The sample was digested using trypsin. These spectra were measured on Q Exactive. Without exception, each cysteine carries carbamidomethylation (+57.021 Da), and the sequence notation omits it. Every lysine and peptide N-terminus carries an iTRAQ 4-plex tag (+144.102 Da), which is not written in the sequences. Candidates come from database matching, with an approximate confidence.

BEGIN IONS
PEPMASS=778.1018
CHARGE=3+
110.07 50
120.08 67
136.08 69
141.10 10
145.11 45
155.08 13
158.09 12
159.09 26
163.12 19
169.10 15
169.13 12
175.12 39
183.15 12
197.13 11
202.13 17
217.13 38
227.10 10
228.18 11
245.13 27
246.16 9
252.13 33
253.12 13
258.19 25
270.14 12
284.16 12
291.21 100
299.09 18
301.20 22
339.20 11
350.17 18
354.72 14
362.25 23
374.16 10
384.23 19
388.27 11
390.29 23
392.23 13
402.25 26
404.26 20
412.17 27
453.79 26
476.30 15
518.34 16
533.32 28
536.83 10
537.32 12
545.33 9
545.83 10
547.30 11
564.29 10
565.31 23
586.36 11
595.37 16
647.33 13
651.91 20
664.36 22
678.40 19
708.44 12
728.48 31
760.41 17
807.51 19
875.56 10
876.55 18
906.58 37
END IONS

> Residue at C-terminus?
It is serine (S).

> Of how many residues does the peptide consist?
Residue count: 19.

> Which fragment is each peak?
y2 +FS	253.12
y3 +P	350.17
b1 +G	202.13
b4 +KPH	708.44
b4^2	354.72
b5 +V	807.51
b5^2	404.26
b6 +V	906.58
b6^2	453.79
b8^2 +PS	545.83
b9^2 +V	595.37
b10^2 +L	651.91
b8-H2O^2	536.83
b8-NH3^2	537.32
b9-H2O^2	586.36
internal PAT-H2O	252.13
internal PAT	270.14
internal VPS	284.16
immonium H	110.07
immonium F	120.08
immonium Y	136.08
intact tag	145.11

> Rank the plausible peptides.
GKPHVVPSVLPATFYTPFS (almost certain, 99%)